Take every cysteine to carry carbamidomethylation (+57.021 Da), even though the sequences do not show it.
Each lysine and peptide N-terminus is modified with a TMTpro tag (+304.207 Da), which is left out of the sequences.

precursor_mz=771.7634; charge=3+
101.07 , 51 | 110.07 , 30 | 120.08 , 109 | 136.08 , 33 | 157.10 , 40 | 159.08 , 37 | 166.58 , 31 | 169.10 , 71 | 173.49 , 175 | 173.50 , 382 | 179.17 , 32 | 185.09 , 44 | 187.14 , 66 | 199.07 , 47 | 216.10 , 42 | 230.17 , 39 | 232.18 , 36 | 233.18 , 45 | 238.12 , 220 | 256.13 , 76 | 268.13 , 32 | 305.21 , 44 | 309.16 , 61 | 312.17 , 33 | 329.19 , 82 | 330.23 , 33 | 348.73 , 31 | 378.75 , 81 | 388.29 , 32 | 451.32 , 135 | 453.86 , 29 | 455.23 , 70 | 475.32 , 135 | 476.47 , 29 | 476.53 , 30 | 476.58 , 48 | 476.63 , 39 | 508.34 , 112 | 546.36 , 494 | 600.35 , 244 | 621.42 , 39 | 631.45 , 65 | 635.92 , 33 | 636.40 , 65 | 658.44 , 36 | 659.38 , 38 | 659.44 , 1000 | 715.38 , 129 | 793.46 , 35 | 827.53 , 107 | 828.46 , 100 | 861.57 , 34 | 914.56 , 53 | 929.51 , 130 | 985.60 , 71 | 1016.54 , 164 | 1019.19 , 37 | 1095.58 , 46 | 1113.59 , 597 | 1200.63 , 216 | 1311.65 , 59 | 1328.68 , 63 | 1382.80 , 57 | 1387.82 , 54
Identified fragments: {"329.19": "y3", "600.35": "y6", "715.38": "y7", "828.46": "y8", "929.51": "y9", "1016.54": "y10", "1113.59": "y11", "1200.63": "y12", "1328.68": "y13", "475.32": "b2", "546.36": "b3", "659.44": "b4", "827.53": "b6", "985.60": "b8", "312.17": "y3-NH3", "1095.58": "y11-H2O", "1311.65": "y13-NH3", "631.45": "a4", "157.10": "int SP-CO", "159.08": "int AS", "169.10": "int PA", "185.09": "int SP", "216.10": "int QS", "238.12": "int PAS-H2O", "256.13": "int PAS", "455.23": "int PASAQ", "101.07": "Q immonium", "305.21": "intact tag"}
Best hit: GLALPASAQSPSTLDSALGPR
Match probability: 0.99
PTMs: only the fixed ones
Formula: C94[13C]7H170N26[15N]2O33
Protein match: Centrosomal protein of 131 kDa (Cep131, Q62036)
Residues: 135-155
Protein's organism: Mus musculus
Precursor neutral mass: 2312.268 Da
Order not shown by the fragments: G1-L2, P5-A6, S7-A8, S16-L18, G19-R21

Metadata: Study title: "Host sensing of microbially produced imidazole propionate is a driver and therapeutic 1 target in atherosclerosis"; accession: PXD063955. This sample is of Mus musculus origin. Cleaved with trypsin. Run on Orbitrap Fusion, fragmented with HCD.